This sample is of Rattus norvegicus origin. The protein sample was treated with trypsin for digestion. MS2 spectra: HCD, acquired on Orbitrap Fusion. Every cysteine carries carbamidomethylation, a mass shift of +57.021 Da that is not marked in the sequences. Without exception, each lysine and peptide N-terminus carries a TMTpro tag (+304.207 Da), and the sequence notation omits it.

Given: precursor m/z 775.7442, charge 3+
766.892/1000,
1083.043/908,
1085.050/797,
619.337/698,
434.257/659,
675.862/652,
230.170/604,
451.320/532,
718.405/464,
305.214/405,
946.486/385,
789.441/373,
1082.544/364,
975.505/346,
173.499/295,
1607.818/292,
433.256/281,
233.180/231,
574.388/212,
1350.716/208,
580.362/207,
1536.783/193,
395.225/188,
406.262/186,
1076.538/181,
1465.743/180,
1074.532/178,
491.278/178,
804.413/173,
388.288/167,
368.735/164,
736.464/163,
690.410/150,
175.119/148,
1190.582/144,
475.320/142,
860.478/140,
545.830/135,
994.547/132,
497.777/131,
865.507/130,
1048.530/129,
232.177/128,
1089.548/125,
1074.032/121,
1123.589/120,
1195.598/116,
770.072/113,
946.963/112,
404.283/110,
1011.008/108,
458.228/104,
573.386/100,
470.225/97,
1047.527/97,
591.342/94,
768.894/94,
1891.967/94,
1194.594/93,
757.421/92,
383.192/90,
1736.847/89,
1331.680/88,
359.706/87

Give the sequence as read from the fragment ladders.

Since the precursor at m/z 775.7442 has charge 3+, its neutral mass is 2324.211 Da.

With water plus a proton (19.018) as the starting point, the y ladder from the C-terminus reads:
y1 451.320: +432.302 = K(+304.21)
y2 580.362: +129.042 = E
y3 736.464: +156.102 = R
y4 865.507: +129.043 = E
y5 994.547: +129.040 = E
y6 1123.589: +129.042 = E
y8 1350.716: +227.127 = possibly A + R, or L/I + N, or Q + V (order not shown)
y9 1465.743: +115.027 = D
y10 1536.783: +71.040 = A
y11 1607.818: +71.035 = A
y? 1891.967: +284.149 = possibly Q + R (order not shown)
Remainder from the last y ion to MH+: 433.25 = E with the terminal +304.21

Beginning at a proton (1.007), read the b ions from the N-terminus:
b1 434.257: +433.250 = E with the terminal +304.21
b2 491.278: +57.021 = G
b3 619.337: +128.059 = Q
b4 718.405: +99.068 = V
b5 789.441: +71.036 = A
b6 860.478: +71.037 = A
b7 975.505: +115.027 = D
b8 1089.548: +114.043 = N
b10 1331.680: +242.132 = possibly E + L/I (order not shown)

The complement of y 1123.589 lies 113.09 from b 1089.548: L/I

The spectrum matches EGQVAADNLEEEREK, whose calculated mass is 2324.211 Da. The steps do not tell L from I, so the letters chosen there are not shown by the ladders.

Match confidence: very strong, 99%
Peaks accounted for:
mz,ion
305.214,intact tag
368.735,y3++
406.262,a1+
433.256,y4++
434.257,b1+
451.320,y1+
491.278,b2+
497.777,y5++
580.362,y2+
591.342,a3+
619.337,b3+
675.862,y8++
690.410,a4+
718.405,b4+
736.464,y3+
768.894,y10++
770.072,precursor-NH3+++
789.441,b5+
804.413,y11++
860.478,b6+
865.507,y4+
946.486,y14++
975.505,b7+
994.547,y5+
1089.548,b8+
1123.589,y6+
1331.680,b10+
1350.716,y8+
1465.743,y9+
1536.783,y10+
1607.818,y11+
1891.967,y14+